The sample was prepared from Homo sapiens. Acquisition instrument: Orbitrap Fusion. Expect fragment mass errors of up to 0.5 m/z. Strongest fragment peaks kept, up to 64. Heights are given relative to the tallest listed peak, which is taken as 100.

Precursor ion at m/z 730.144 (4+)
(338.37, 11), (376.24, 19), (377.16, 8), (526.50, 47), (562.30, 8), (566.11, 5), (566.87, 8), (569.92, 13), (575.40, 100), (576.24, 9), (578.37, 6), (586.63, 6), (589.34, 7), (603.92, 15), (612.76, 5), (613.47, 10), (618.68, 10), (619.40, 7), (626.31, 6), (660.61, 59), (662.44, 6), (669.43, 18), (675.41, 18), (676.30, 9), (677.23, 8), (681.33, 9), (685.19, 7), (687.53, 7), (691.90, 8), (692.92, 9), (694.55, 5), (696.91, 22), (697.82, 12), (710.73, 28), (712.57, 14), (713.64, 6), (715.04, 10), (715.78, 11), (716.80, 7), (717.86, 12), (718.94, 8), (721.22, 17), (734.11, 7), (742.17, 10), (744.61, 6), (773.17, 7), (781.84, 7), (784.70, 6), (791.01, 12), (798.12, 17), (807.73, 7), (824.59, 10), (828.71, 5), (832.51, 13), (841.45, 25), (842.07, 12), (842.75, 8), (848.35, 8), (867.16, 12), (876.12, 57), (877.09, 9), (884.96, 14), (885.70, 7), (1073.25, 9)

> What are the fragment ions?
376.24 [y1 +K[+229.1629]]; 578.37 [y3 +TT]; 675.41 [y4 +P]; 338.37 [y4^2]; 575.40 [y8^2]; 662.44 [y10^2 +SS]; 791.01 [y12^2 +EQ]; 824.59 [b6]; 669.43 [b11^2]; 734.11 [b12^2 +E]; 798.12 [b13^2 +Q]; 841.45 [b14^2 +S]; 884.96 [b15^2 +S]; 744.61 [y5-98]; 526.50 [y8-98^2]; 742.17 [y12-98^2]; 660.61 [b11-18^2]; 832.51 [b14-18^2]; 876.12 [b15-18^2]; 1073.25 [b19-98^2]; 676.30 [y4 M+1]

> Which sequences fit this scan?
[+229.1629]-TPSPLVLEGTIEQSSPPLS[+79.9663]PTTK[+229.1629] (0.98)

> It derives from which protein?
Lymphocyte-specific protein 1 (LSP1, P33241), residues 175 to 197.